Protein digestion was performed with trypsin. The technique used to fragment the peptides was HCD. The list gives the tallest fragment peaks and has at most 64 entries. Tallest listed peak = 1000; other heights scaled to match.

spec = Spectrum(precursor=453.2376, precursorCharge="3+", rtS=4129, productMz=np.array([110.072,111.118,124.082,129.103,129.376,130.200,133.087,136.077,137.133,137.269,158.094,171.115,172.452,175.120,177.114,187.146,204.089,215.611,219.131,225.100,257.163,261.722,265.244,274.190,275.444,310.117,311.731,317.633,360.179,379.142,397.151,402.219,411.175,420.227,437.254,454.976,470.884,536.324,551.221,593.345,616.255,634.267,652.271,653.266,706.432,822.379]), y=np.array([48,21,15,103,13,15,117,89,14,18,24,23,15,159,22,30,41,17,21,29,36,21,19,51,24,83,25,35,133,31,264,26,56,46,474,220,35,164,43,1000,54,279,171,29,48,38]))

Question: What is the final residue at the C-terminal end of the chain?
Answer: Arginine (R).

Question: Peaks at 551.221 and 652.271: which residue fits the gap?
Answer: The peaks are 101.050 apart, matching threonine (T) with residue mass 101.048.

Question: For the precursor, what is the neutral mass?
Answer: 1356.691 Da, from (m/z − 1.00728) × 3.

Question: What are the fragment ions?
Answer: y1 +R 175.120; y2 +V 274.190; y3 +Y 437.254; y3^2 219.131; y4 +V 536.324; y5 +G 593.345; y6 +L 706.432; b3 +DGH 310.117; b4 +S 397.151; b6 +PG 551.221; b7 +T 652.271; b9 +LG 822.379; y1-17 158.094; y2-17 257.163; y3-17 420.227; b4-18 379.142; b7-18 634.267; b7-18^2 317.633; int(LG) 171.115; int(HS) 225.100; imm H 110.072; imm Y 136.077

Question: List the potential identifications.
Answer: DGHSPGTLGVYVR, probability 99%

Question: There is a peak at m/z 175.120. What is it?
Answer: The ion y1 gives the peak at m/z 175.120; it corresponds to the last residue (R), charge 1+.

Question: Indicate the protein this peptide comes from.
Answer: Receptor-type tyrosine-protein phosphatase U (PTPRU, Q92729), residues 110 to 122.

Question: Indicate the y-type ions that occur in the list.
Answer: y1, y2, y3, y4, y5 and y6.

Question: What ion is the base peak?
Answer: The peak at m/z 593.345 is assigned to y5, which represents the last 5 residues (GVYVR), charge 1+.